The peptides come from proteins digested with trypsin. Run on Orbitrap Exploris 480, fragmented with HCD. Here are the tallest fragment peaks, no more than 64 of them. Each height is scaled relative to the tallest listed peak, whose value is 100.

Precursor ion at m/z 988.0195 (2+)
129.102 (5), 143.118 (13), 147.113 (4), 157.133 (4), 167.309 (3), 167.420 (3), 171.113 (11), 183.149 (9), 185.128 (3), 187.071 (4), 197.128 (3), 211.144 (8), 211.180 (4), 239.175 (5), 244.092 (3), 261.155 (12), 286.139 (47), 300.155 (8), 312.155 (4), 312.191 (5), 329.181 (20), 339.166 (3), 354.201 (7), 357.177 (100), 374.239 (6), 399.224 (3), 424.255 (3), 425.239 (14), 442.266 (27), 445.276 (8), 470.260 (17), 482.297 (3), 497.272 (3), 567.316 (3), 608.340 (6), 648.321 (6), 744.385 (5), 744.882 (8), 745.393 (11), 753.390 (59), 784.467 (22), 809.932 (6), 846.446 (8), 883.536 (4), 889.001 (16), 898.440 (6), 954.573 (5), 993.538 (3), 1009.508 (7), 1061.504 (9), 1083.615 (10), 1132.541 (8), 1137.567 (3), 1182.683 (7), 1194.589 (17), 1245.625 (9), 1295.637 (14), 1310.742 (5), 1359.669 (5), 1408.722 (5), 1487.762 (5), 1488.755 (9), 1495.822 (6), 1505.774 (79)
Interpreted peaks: y1-18 129.10, a2 143.12, y1 147.11, AL-28 internal 157.13, b2 171.11, LP-28 internal 183.15, AL internal 185.13, DA internal 187.07, LP internal 211.14, y2 261.16, b3 286.14, IDA internal 300.16, PLT internal 312.19, a4 329.18, b4-18 339.17, b4 357.18, y3 374.24, a5 442.27, y4 445.28, b5 470.26, PLTGQ internal 497.27, b6 567.32, y5 608.34, y11^2 648.32, y13-18^2 744.39, y13-17^2 744.88, y6 745.39, y13^2 753.39, y14^2 809.93, y7 846.45, y8 1009.51, y9 1137.57, y10 1194.59, y11 1295.64, y12 1408.72, y13-18 1487.76, y13-17 1488.76, y13 1505.77
Sequence: GIDALPLTGQYTHYALNK
Assignment confidence: 99%
Alternatives: none found
Mods: none
Calculated monoisotopic mass: 1974.0211 Da
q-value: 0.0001